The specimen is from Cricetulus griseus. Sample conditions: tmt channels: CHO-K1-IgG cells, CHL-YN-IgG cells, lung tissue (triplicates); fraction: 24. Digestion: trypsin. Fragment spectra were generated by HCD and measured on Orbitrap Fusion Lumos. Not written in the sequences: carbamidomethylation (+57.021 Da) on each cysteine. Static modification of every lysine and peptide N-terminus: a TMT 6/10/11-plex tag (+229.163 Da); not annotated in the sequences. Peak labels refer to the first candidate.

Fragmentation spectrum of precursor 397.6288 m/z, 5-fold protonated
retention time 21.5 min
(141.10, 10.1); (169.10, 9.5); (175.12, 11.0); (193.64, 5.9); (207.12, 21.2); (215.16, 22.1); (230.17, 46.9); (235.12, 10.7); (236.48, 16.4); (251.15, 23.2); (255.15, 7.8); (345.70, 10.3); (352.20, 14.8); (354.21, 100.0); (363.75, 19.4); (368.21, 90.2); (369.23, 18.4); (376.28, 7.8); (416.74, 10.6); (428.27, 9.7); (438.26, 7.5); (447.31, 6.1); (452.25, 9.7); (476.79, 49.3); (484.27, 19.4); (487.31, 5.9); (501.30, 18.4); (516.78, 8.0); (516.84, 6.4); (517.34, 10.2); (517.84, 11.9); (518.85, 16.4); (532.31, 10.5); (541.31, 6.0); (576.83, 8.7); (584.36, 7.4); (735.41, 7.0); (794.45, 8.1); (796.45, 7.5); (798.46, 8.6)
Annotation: int(PA-CO) = 141.10, int(PA) = 169.10, y1 = 175.12, b1^2 = 193.64, int(PH-CO) = 207.12, intact tag = 230.17, int(PH) = 235.12, b2^2 = 251.15, y2-NH3 = 255.15, y3-NH3 = 352.20, y4^2 = 363.75, b4^2 = 368.21, y3 = 369.23, b5^2 = 416.74, y5^2 = 428.27, b6^2 = 452.25, y6^2 = 476.79, b2-NH3 = 484.27, int(EK) = 487.31, b2 = 501.30, b7^2 = 516.78, y7-H2O^2 = 532.31, y7^2 = 541.31, y8^2 = 576.83, int(PEK) = 584.36, b4 = 735.41
First choice: RDPHPAEPEKPPR
How sure: 99%
Modified residues: only the fixed ones
Formula: C82[13C]8H144N24[15N]2O24
Theoretical neutral mass: 1983.1056 Da
Share of listed intensity explained: 66%
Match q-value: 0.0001